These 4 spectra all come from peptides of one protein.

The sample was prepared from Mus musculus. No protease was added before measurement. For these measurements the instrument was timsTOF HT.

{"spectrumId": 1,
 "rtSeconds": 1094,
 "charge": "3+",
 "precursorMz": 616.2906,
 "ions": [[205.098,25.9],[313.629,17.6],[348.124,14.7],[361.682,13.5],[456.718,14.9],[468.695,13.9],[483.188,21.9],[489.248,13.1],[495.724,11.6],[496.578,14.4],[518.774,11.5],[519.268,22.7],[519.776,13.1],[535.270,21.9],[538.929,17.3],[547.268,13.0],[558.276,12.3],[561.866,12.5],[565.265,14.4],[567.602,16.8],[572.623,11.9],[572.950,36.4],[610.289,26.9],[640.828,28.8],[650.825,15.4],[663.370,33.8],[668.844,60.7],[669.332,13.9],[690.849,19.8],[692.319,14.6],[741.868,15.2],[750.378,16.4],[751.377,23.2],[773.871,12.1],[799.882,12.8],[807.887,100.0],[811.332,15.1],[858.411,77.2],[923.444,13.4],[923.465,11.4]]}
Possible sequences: {"MTDYGKDLMEKAKTSE": 0.99}
Labelled peaks: y5+ 535.270, y6+ 663.370, y8+ 923.444, y9++ 518.774, y12++ 668.844, y13++ 750.378, y14++ 807.887, y14+++ 538.929, y15++ 858.411, b3+ 348.124, b7+ 811.332, b12++ 692.319, y13-NH3++ 741.868, a2+ 205.098, prec-H2O+++ 610.289

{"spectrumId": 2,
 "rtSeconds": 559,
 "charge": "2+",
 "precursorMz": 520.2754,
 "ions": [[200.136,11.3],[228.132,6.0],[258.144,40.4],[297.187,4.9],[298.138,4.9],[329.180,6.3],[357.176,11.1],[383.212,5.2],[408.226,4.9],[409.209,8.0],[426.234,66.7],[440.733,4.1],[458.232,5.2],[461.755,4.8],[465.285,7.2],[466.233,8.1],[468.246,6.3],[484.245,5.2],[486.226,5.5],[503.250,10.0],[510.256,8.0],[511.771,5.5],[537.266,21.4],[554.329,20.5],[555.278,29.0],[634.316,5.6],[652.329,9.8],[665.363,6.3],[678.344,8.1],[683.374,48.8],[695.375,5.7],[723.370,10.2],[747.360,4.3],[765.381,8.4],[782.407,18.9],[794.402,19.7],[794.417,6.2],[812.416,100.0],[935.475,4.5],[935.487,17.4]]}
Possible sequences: {"NLEEKPAPAA": 0.99}
Labelled peaks: y3+ 258.144, y4+ 329.180, y5+ 426.234, y6+ 554.329, y7+ 683.374, y8+ 812.416, b2+ 228.132, b3+ 357.176, b4+ 486.226, b7+ 782.407, y7-H2O+ 665.363, y8-H2O+ 794.402, b7-NH3+ 765.381, a2+ 200.136, prec-NH3++ 511.771

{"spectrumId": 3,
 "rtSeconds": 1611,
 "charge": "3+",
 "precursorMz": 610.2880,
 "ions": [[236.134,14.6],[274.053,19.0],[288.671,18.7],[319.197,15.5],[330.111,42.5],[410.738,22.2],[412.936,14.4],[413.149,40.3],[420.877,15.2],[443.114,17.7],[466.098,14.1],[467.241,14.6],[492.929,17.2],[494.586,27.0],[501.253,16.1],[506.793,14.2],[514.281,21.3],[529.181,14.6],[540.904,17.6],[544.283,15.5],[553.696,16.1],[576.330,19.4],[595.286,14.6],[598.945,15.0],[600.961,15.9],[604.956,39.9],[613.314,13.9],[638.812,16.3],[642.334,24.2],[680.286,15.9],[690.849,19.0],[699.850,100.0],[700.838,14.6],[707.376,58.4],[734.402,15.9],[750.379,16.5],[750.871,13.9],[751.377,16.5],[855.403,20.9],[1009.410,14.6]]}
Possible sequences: {"[-17.0265]-QSMTDYGKDLMEKAKT": 0.99}
Labelled peaks: y3+ 319.197, y5+ 576.330, y5++ 288.671, y6+ 707.376, y7++ 410.738, y11++ 642.334, y12++ 699.850, y13++ 750.379, b3+ 330.111, b9+ 1009.410, b15++ 855.403, y12-H2O++ 690.849, b4-H2O+ 413.149

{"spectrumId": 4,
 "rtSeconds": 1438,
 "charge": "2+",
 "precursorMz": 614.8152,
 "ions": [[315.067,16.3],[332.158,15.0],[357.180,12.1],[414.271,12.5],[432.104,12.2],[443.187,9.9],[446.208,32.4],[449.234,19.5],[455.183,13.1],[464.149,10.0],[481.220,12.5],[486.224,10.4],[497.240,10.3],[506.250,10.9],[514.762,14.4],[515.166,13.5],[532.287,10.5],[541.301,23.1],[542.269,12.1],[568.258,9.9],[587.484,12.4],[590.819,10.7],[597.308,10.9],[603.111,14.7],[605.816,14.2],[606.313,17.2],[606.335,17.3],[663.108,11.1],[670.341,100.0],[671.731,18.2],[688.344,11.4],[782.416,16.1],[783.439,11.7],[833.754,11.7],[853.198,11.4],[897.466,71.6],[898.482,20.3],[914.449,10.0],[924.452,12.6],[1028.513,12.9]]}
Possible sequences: {"SLMNLEEKPAP": 0.99}
Labelled peaks: y5+ 541.301, y6+ 670.341, y7+ 783.439, y8+ 897.466, y8++ 449.234, y9+ 1028.513, y9++ 514.762, b3+ 332.158, b4+ 446.208, b6+ 688.344, y9-NH3++ 506.250, b5-NH3+ 542.269, prec-H2O++ 605.816, prec-NH3++ 606.313, int(NLE) 357.180, int(NLEE) 486.224

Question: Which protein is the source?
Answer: Apolipoprotein A-II (Apoa2, P09813).

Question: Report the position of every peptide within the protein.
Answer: QSMTDYGKDLMEKAKT (39-54), MTDYGKDLMEKAKTSE (41-56), SLMNLEEKPAP (89-99), NLEEKPAPAA (92-101).

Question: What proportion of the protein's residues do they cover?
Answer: 31 of 102 amino acid residues (30%).